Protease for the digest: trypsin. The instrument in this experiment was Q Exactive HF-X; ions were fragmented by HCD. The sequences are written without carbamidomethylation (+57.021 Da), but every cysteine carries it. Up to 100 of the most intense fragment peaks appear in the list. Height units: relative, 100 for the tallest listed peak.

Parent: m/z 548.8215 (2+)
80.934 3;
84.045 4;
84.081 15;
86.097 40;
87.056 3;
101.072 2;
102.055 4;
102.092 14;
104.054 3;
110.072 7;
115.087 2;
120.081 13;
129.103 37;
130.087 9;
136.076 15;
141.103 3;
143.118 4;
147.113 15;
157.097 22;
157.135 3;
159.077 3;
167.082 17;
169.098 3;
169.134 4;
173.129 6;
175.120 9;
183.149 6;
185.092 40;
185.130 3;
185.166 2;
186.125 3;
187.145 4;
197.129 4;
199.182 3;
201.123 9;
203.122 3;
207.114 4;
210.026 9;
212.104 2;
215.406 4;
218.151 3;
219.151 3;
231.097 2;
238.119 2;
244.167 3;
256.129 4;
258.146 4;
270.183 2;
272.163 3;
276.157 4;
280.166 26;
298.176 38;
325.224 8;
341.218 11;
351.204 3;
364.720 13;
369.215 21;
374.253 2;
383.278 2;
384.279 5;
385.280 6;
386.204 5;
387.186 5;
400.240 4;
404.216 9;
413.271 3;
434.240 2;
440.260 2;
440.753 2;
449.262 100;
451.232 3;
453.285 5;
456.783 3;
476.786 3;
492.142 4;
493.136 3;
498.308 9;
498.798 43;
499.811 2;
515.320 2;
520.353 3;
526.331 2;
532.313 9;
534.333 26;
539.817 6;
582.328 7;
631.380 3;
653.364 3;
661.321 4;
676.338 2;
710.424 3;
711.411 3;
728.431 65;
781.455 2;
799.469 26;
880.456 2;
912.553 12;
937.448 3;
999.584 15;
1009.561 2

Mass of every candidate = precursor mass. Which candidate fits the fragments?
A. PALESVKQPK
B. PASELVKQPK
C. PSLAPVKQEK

C fits best.

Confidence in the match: very high, 99%
Ions assigned:
m/z 728.431: y6
m/z 185.092: b2
m/z 86.097: Imm-L/I
m/z 298.176: b3
m/z 129.103: y1-H2O
m/z 280.166: b3-H2O
m/z 799.469: y7
m/z 157.097: a2
m/z 369.215: b4
m/z 167.082: b2-H2O
m/z 147.113: y1
m/z 999.584: y9
m/z 84.081: Imm-K-NH3
m/z 364.720: y6^2
m/z 912.553: y8
m/z 341.218: a4
m/z 532.313: y4
m/z 130.087: y1-NH3
m/z 201.123: internal SL
m/z 404.216: y3
m/z 325.224: internal PVK
m/z 582.328: internal PVKQE
m/z 173.129: internal SL-CO
m/z 539.817: precursor-H2O^2
m/z 386.204: y3-H2O
m/z 453.285: internal PVKQ
m/z 387.186: y3-NH3
m/z 400.240: y7^2
m/z 102.055: Imm-E
m/z 169.134: internal PV-CO
m/z 197.129: internal PV
m/z 276.157: y2
m/z 258.146: y2-H2O
m/z 84.045: Imm-E-H2O
m/z 351.204: b4-H2O
m/z 141.103: internal AP-CO
m/z 272.163: internal SLA
m/z 456.783: y8^2
m/z 631.380: y5
m/z 710.424: y6-H2O
m/z 169.098: internal AP
m/z 157.135: internal LA-CO
m/z 185.130: internal LA
m/z 711.411: y6-NH3
m/z 101.072: Imm-Q
m/z 270.183: a3
m/z 781.455: y7-H2O